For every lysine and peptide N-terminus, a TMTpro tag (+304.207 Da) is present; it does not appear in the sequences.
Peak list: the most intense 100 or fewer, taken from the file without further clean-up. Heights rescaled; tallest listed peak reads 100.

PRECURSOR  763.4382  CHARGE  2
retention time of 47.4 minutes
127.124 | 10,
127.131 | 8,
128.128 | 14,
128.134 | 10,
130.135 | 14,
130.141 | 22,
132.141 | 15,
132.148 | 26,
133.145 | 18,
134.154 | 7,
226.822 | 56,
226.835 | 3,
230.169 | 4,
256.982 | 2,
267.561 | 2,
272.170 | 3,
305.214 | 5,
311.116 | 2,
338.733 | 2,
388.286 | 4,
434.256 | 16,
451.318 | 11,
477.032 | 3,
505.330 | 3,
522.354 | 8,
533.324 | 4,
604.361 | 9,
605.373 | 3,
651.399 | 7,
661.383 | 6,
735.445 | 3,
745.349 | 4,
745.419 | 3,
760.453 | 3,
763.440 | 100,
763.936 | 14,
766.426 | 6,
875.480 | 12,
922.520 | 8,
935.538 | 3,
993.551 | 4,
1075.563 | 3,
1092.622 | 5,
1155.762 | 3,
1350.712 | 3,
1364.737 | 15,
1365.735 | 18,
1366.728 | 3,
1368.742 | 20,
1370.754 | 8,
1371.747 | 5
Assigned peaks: y1 +K at 451.318 | y2 +A at 522.354 | y3 +E at 651.399 | y4 +D at 766.426 | y6 +GV at 922.520 | y7 +A at 993.551 | y8 +V at 1092.622 | b1 +E at 434.256 | b2 +V at 533.324 | b3 +A at 604.361 | b4 +G at 661.383 | b5 +V at 760.453 | b6 +D at 875.480 | b8 +EA at 1075.563 | a2 at 505.330 | parent^2 at 763.440 | cleaved tag at 305.214 | reporter ion at 127.124 | reporter ion at 127.131 | reporter ion at 128.128 | reporter ion at 128.134 | reporter ion at 130.135 | reporter ion at 130.141 | reporter ion at 132.141 | reporter ion at 132.148 | reporter ion at 133.145 | reporter ion at 134.154 | parent^2 iso1 at 763.936
Best match: EVAGVDEAK - secure
Modifications: only the fixed ones; Mass error: -1.7 ppm; Residues whose order the peaks leave open: none

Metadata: The sample derives from Bdellovibrio bacteriovorus HD100. Sample conditions: strain: HD100 and K-12 MG1655; material: cell pellet; genotype: wild type; medium: Ca/HEPES buffer. The peptides result from digestion with trypsin. The experiment used Orbitrap Fusion Lumos as its mass spectrometer.